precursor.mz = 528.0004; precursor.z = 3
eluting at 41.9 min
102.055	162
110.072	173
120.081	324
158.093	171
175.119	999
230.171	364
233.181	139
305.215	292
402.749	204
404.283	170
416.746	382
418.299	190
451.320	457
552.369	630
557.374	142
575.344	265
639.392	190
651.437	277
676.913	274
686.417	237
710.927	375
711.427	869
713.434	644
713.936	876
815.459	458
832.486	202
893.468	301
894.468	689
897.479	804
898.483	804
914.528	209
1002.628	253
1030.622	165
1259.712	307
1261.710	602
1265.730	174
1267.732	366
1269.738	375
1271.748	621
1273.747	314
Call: [+304.2071]-LREEVVTK[+304.2071] - firm, 99%
PTMs: a TMTpro tag on the N-terminus and a TMTpro tag on K8
Formula: C58[13C]14H126N14[15N]4O20
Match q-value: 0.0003
From protein: Ras GTPase-activating-like protein IQGAP2 (IQGAP2, Q13576)
Protein positions: 807-814
Residues the ladder does not order: R2-E4
Interpreted peaks:
102.055	162 [E immonium]
110.072	173 [?]
120.081	324 [?]
158.093	171 [?]
175.119	999 [?]
230.171	364 [?]
233.181	139 [?]
305.215	292 [cleaved tag]
402.749	204 [?]
404.283	170 [?]
416.746	382 [b4++]
418.299	190 [b1]
451.320	457 [y1]
552.369	630 [y2]
557.374	142 [b2-NH3]
575.344	265 [?]
639.392	190 [?]
651.437	277 [y3]
676.913	274 [?]
686.417	237 [b3-NH3]
710.927	375 [?]
711.427	869 [?]
713.434	644 [?]
713.936	876 [?]
815.459	458 [b4-NH3]
832.486	202 [b4]
893.468	301 [?]
894.468	689 [?]
897.479	804 [?]
898.483	804 [?]
914.528	209 [b5-NH3]
1002.628	253 [a6]
1030.622	165 [b6]
1259.712	307 [?]
1261.710	602 [?]
1265.730	174 [?]
1267.732	366 [?]
1269.738	375 [?]
1271.748	621 [?]
1273.747	314 [?]

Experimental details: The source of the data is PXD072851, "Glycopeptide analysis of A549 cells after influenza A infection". Proteins were subjected to digestion with trypsin. These are HCD spectra.